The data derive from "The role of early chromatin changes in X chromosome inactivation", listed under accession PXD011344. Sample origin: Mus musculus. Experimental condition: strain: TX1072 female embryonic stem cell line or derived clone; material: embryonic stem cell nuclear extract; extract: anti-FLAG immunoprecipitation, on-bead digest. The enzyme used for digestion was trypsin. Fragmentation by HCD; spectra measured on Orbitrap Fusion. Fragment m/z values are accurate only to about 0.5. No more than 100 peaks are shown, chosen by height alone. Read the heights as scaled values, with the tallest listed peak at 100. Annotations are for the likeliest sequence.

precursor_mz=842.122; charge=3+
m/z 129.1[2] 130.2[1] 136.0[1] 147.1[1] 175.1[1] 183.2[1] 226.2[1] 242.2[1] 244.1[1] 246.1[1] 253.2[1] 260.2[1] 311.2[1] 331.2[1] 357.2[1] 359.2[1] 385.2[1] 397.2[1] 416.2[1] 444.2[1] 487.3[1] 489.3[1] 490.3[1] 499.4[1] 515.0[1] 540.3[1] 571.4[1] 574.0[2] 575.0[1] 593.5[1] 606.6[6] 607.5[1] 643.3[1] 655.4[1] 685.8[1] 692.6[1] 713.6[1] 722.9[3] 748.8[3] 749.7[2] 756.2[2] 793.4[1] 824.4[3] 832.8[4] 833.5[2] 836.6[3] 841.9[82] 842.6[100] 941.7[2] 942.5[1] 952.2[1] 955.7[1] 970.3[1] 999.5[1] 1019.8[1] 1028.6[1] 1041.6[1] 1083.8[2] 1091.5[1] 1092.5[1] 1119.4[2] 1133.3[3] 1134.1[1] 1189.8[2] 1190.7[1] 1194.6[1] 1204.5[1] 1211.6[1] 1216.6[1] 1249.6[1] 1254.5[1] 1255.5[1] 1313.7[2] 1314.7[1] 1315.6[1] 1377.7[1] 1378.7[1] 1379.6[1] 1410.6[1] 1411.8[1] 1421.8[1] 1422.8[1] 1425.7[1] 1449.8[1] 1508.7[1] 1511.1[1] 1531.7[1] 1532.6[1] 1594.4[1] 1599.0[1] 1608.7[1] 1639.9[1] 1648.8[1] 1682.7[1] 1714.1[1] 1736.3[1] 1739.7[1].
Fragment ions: 129.1 -> y1-H2O | 147.1 -> y1 | 244.1 -> y4^2+ | 253.2 -> b2-NH3 | 260.2 -> y2 | 359.2 -> y3 | 487.3 -> y4 | 515.0 -> b8^2+ | 571.4 -> b9^2+ | 606.6 -> y10^2+ | 643.3 -> b5 | 692.6 -> y12^2+ | 722.9 -> b18^3+ | 748.8 -> y13^2+ | 793.4 -> b20^3+ | 836.6 -> p-H2O^3+ | 941.7 -> y16^2+ | 955.7 -> b16^2+ | 999.5 -> y17^2+ | 1019.8 -> b17^2+ | 1028.6 -> b8 | 1083.8 -> b18^2+ | 1119.4 -> y19-H2O^2+ | 1133.3 -> b19^2+ | 1189.8 -> b20^2+ | 1194.6 -> y10-NH3 | 1211.6 -> y10 | 1313.7 -> b11 | 1314.7 -> b11 13C
Rank 1: LREEDQKEIGDLRAQQQQVLK (high, 99%)
Chemical formula: C106H182N34O37
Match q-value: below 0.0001
Organism: Mus musculus
Precursor neutral mass: 2523.344 Da
Stretches of unproven order: L1-E4, Q6-E8, G10-D11, L12-Q16